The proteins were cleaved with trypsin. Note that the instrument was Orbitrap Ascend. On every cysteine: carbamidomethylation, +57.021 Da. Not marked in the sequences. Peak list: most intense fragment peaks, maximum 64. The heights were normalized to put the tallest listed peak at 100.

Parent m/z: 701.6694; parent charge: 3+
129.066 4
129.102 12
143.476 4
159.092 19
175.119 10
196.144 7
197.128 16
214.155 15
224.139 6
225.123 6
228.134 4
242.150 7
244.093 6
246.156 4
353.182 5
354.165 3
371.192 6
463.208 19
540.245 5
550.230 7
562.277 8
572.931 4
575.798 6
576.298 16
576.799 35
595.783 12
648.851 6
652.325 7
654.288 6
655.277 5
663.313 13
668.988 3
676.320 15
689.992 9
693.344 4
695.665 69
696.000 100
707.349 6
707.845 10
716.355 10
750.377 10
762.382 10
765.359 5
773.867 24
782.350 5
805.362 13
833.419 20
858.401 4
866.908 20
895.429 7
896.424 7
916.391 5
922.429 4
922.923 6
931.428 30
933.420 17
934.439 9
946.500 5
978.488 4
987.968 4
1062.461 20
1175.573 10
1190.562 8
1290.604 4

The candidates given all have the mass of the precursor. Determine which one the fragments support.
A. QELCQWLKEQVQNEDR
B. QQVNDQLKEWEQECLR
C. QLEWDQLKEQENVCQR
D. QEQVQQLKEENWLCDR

The peptide is QLEWDQLKEQENVCQR (C). The counts of b and y ions that match are 4 for A, 2 for B, 17 for C and 2 for D.

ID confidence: very strong, 99%
What each peak is:
Imm-W	159.092
y1	175.119
a2	214.155
b2-H2O	224.139
b2-NH3	225.123
b2	242.150
internal-DQ	244.093
b3-H2O	353.182
b3-NH3	354.165
b3	371.192
y3	463.208
b4-NH3	540.245
y4	562.277
y9++	595.783
y10++	652.325
b5-H2O	654.288
b5-NH3	655.277
y5	676.320
precursor-H2O+++	695.665
precursor-NH3+++	696.000
y11-H2O++	707.349
y11-NH3++	707.845
y11++	716.355
y12-NH3++	765.359
y12++	773.867
b6-H2O	782.350
y6	805.362
y13-NH3++	858.401
y13++	866.908
b7-H2O	895.429
y7-NH3	916.391
y14-H2O++	922.429
y14-NH3++	922.923
y14++	931.428
y7	933.420
y15++	987.968
y8	1062.461
y9	1190.562